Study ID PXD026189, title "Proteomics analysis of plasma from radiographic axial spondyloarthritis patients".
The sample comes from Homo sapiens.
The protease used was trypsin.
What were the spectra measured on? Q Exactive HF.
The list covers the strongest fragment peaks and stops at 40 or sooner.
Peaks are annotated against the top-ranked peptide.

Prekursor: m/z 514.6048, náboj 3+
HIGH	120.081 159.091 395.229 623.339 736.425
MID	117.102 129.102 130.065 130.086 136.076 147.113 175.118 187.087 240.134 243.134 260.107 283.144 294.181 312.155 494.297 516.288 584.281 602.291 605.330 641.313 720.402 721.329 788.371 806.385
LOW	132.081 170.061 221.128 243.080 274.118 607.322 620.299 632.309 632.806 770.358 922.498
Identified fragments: 147.11 (y1) | 294.18 (y2) | 395.23 (y3) | 494.30 (y4) | 623.34 (y5) | 736.43 (y6) | 922.50 (y7) | 607.32 (y10 2+) | 620.30 (b6) | 806.39 (b7) | 129.10 (y1-H2O) | 130.09 (y1-NH3) | 605.33 (y5-H2O) | 240.13 (b2-H2O) | 312.16 (b3-NH3) | 602.29 (b6-H2O) | 788.37 (b7-H2O) | 243.13 (int IE) | 274.12 (int SW) | 120.08 (immonium F) | 159.09 (immonium W)
Suggested sequence: EKAGFSWIEVTFK, probability 0.99
Theoretical neutral mass: 1540.7926 Da
Mass error: -0.0 ppm
Share of listed intensity explained: 68%
Bond coverage: 8 of 12
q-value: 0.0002
From protein: Inter-alpha-trypsin inhibitor heavy chain H4 (ITIH4, Q14624)
Residues: 776-788
Neutral mass: 1540.793 Da
Residues the ladder does not order: E1-A3, G4-S6